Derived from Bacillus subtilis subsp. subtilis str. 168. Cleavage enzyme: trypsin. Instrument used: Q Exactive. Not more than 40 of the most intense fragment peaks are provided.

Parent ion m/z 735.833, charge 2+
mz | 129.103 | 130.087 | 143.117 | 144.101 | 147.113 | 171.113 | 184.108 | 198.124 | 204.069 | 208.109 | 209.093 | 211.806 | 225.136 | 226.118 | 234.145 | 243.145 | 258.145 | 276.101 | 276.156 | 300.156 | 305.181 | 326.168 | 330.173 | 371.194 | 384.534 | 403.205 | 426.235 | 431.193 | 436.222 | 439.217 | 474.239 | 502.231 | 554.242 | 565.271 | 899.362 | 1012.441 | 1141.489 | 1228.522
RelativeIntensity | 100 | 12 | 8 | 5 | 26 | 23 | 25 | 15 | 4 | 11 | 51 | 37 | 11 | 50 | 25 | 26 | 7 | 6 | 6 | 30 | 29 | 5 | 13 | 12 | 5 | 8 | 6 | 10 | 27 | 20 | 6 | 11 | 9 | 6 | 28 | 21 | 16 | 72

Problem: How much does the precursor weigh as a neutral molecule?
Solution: Computed: 1469.651 Da. Method: (m/z − 1.00728) × 2.

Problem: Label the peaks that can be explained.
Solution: {"y1": 147.113, "y2": 276.156, "y3": 439.217, "y4": 554.242, "y7": 899.362, "y8": 1012.441, "y9": 1141.489, "y10": 1228.522, "b2": 243.145, "b3": 330.173, "y1-H2O": 129.103, "y1-NH3": 130.087, "y2-H2O": 258.145, "b2-H2O": 225.136, "b2-NH3": 226.118}

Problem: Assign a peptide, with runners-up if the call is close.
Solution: NKSELTDEDYEK
Estimated probability: 99%

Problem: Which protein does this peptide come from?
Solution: Chaperone protein HtpG (htpG, P46208), residues 242 to 253.

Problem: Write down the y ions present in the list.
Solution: y1, y2, y3, y4, y7, y8, y9 and y10.